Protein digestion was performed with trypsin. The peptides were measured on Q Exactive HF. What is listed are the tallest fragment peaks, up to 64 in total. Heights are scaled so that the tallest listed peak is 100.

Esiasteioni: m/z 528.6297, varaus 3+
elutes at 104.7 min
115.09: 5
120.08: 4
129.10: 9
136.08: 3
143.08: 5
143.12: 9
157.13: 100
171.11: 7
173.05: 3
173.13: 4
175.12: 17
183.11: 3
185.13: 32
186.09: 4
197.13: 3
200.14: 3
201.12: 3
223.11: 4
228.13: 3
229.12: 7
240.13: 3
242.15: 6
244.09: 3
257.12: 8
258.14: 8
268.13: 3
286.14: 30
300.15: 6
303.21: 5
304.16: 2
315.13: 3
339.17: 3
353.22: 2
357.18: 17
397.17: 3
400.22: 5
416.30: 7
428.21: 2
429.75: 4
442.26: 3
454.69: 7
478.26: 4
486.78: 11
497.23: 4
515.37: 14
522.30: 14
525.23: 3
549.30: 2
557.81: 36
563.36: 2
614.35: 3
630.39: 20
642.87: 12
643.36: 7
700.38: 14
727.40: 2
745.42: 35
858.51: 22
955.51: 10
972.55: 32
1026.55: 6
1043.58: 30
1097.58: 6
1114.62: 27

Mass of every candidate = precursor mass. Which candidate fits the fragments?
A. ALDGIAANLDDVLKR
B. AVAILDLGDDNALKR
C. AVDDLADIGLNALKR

The peptide is ALDGIAANLDDVLKR (A). Counting the matched b and y ions gives 20 for A, 5 for B and 5 for C.

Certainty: 99%
Fragment ions:
115.09	internal AA-CO
143.08	internal AA
143.12	internal GI-CO
157.13	a2
171.11	internal GI
173.05	internal DG
175.12	y1
185.13	b2
186.09	internal AN
200.14	y3-NH3(2+)
201.12	internal LD-CO
228.13	internal NL
229.12	internal LD
242.15	internal GIA
257.12	internal AAN
286.14	internal LDG
300.15	b3
303.21	y2
339.17	b4-H2O
357.18	b4
416.30	y3
429.75	y7(2+)
478.26	y8-NH3(2+)
486.78	y8(2+)
515.37	y4
522.30	y9(2+)
549.30	y10-NH3(2+)
557.81	y10(2+)
614.35	y11(2+)
630.39	y5
642.87	y12(2+)
700.38	y13(2+)
727.40	y6-H2O
745.42	y6
858.51	y7
955.51	y8-NH3
972.55	y8
1026.55	y9-NH3
1043.58	y9
1114.62	y10